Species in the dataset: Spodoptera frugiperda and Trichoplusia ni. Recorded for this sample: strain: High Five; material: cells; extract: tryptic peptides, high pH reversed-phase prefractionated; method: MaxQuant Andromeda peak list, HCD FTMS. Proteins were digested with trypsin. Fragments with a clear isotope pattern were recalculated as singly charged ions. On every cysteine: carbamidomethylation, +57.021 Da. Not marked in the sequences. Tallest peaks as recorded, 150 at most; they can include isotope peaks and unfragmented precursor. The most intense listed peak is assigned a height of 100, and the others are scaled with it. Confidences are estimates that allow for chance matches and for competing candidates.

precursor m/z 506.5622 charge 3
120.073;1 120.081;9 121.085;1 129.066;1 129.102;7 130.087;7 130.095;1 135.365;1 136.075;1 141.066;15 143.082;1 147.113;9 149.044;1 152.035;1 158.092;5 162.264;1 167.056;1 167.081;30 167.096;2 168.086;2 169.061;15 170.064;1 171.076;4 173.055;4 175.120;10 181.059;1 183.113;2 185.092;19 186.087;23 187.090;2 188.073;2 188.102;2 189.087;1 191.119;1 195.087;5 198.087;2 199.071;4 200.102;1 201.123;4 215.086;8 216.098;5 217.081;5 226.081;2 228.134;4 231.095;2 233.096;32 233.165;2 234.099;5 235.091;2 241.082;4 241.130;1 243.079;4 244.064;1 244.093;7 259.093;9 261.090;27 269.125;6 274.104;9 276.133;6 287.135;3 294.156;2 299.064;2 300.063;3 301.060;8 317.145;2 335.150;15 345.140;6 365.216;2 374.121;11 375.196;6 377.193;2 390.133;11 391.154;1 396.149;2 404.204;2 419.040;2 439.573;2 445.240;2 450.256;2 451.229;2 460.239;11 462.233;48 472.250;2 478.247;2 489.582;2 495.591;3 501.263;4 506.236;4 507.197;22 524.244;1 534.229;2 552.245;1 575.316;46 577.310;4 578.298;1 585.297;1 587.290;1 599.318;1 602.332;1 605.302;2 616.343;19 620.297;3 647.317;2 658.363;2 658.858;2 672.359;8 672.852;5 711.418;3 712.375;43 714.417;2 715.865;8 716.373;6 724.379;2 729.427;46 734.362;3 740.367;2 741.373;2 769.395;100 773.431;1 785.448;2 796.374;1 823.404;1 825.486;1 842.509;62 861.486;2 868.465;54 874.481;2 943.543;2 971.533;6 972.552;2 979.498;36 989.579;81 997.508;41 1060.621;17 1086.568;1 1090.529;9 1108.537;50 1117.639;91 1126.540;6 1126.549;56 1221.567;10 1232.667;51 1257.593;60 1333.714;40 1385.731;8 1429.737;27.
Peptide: EMMEEVGHLSAER (99%)
PTMs: none; Precursor mass error: -0.2 ppm; Cleavages seen: 10 of 12; Taxon: Trichoplusia ni; Precursor neutral mass: 1516.665 Da; Order not shown by the fragments: E1-M2, A11-E12
Matched peaks: 158.092: y1-NH3; 175.120: y1; 183.113: int(LS-H2O); 188.102: y3++; 195.087: int(GH); 201.123: int(LS); 233.096: a2; 234.099: a2 13C; 241.082: int(EE-H2O); 243.079: b2-H2O; 259.093: int(EE); 261.090: b2; 287.135: y2-NH3; 294.156: int(VGH); 374.121: b3-H2O; 375.196: y3; 390.133: int(MEE); 462.233: y4; 575.316: y5; 620.297: y11-H2O++; 712.375: y6; 769.395: y7; 868.465: y8; 979.498: y9-H2O; 997.508: y9; 1108.537: y10-H2O; 1126.549: y10; 1257.593: y11